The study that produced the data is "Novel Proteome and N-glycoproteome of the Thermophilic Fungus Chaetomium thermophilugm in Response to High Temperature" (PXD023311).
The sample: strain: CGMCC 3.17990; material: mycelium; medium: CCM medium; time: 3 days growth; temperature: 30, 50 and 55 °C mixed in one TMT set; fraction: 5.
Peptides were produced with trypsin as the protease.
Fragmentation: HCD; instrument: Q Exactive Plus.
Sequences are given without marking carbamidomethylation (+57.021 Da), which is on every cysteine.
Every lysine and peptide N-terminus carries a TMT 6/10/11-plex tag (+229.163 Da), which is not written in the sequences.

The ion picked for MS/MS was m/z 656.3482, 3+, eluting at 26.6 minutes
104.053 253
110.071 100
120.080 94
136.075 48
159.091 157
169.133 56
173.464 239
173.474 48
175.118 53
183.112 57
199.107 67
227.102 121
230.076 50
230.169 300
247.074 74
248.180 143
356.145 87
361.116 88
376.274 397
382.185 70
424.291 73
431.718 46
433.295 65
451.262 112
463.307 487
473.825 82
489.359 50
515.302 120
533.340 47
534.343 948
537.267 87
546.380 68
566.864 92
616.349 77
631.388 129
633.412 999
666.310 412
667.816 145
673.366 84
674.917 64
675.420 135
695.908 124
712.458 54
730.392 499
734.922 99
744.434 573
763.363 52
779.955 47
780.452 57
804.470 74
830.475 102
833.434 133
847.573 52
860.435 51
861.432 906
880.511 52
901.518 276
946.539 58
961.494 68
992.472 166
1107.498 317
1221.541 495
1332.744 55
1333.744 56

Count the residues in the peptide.
Residues: 15.

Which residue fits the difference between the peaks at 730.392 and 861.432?
Gap: 131.040 | Match: methionine (M) | Residue mass: 131.040

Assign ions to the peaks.
376.274  y(1) +K
463.307  y(2) +S
534.343  y(3) +A
633.412  y(4) +V
515.302  b(3) +IGN(deam)
616.349  b(4) +T
673.366  b(5) +G
730.392  b(6) +G
861.432  b(7) +M
992.472  b(8) +M
1107.498  b(9) +D
1221.541  b(10) +N
833.434  a(7)
230.076  DN internal
247.074  MD internal
361.116  MDN internal
104.053  imm(M)
230.169  tag ion

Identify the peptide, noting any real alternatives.
IGN(deam)TGGMMDNIVASK
Confidence in the match: strong, 95%

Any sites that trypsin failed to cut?
It has none.

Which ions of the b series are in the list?
b3, b4, b5, b6, b7, b8, b9 and b10.